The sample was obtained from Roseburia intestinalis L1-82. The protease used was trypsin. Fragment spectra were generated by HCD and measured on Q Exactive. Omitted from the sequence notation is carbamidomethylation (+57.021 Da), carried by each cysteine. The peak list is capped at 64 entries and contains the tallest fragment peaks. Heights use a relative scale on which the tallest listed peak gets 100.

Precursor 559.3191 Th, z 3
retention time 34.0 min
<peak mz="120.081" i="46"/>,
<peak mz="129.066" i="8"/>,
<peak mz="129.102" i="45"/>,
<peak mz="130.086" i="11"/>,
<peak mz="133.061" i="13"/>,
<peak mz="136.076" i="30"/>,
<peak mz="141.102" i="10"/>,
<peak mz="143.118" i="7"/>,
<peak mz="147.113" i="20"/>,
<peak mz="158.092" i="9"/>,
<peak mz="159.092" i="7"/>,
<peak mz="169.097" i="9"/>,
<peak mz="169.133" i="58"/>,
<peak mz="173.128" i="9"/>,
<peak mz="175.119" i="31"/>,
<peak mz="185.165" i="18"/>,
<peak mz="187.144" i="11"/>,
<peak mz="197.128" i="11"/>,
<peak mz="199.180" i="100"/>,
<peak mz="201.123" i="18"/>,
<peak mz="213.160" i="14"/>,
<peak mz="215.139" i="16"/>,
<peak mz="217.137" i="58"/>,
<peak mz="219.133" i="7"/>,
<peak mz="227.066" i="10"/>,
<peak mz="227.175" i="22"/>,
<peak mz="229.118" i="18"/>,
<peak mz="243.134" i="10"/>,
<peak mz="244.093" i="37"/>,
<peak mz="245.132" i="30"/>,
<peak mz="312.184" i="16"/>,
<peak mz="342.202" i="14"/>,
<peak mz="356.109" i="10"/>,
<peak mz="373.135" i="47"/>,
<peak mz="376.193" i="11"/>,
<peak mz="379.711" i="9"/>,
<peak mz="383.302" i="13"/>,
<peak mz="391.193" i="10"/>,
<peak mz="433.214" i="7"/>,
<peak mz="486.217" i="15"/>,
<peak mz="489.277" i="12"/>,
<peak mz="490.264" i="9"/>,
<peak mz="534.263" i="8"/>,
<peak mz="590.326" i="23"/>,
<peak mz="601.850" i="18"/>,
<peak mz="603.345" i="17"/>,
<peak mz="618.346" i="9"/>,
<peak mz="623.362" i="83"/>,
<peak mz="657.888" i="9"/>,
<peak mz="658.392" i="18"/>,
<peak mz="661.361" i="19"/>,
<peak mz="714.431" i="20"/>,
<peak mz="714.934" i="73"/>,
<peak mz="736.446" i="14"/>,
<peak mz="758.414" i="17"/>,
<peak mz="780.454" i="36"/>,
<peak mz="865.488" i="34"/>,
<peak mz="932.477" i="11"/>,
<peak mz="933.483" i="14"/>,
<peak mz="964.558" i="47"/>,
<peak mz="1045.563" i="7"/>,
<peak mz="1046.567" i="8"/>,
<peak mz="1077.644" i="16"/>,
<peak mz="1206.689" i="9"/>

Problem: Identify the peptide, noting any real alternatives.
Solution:
1. IIDQEIVEIPHTIR (99%)

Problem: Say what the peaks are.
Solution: {"y1": 175.119, "y5": 623.362, "y5(2+)": 312.184, "y6": 736.446, "y7": 865.488, "y8": 964.558, "y9": 1077.644, "y10": 1206.689, "b2": 227.175, "b3": 342.202, "y1-17": 158.092, "a2": 199.180, "internal DQE": 373.135, "internal IDQE": 486.217}

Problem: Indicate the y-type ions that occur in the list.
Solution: y1, y5, y6, y7, y8, y9 and y10.

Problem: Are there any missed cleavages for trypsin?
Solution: Zero missed sites.

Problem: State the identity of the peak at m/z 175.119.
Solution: mz=175.119; ion=y1; description=the last residue (R), charge 1+